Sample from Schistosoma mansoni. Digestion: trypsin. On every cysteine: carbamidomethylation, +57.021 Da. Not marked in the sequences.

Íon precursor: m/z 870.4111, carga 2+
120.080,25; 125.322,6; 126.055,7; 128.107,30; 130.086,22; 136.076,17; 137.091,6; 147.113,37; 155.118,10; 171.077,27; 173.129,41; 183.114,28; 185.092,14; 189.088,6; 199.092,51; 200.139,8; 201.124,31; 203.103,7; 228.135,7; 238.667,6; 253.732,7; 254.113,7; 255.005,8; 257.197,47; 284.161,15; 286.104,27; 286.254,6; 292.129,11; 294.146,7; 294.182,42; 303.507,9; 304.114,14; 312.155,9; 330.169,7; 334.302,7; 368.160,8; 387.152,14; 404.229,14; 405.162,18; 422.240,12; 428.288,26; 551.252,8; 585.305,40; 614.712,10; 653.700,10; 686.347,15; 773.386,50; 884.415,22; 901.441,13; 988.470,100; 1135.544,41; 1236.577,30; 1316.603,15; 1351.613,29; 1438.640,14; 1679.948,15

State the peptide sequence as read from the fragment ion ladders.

The neutral mass is 1738.808 Da for the 2+ precursor at m/z 870.4111.

y series from the C-terminal end, starting value H2O + H+ (19.018):
y1 147.113: +128.095 = K
y2 294.182: +147.069 = F
y3 422.240: +128.058 = Q
y4 585.305: +163.065 = Y
y5 686.347: +101.042 = T
y6 773.386: +87.039 = S
y7 901.441: +128.055 = Q
y8 988.470: +87.029 = S
y9 1135.544: +147.074 = F
y10 1236.577: +101.033 = T
y11 1351.613: +115.036 = D
y12 1438.640: +87.027 = S
From the end of the y ladder to the whole peptide (MH+): 301.17 = an open gap

That gives {301.17}SDTFSQSTYQFK; these steps do not settle the rest.

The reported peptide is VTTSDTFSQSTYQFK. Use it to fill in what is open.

- VTT: calculated 301.164, observed 301.17
Total: 1738.805 Da calculated, 1738.808 Da from the precursor.

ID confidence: almost certain, 99%
Ions assigned:
147.113: y1 +K
294.182: y2 +F
422.240: y3 +Q
585.305: y4 +Y
686.347: y5 +T
773.386: y6 +S
901.441: y7 +Q
988.470: y8 +S
1135.544: y9 +F
1236.577: y10 +T
1351.613: y11 +D
1438.640: y12 +S
201.124: b2 +VT
130.086: y1-NH3
404.229: y3-H2O
884.415: y7-NH3
183.114: b2-H2O
284.161: b3-H2O
173.129: a2
171.077: internal TS-H2O
185.092: internal TT-H2O
189.088: internal TS
203.103: internal TT
286.104: internal TSD-H2O
292.129: internal YQ
304.114: internal TSD
405.162: internal TTSD
120.080: F immonium
136.076: Y immonium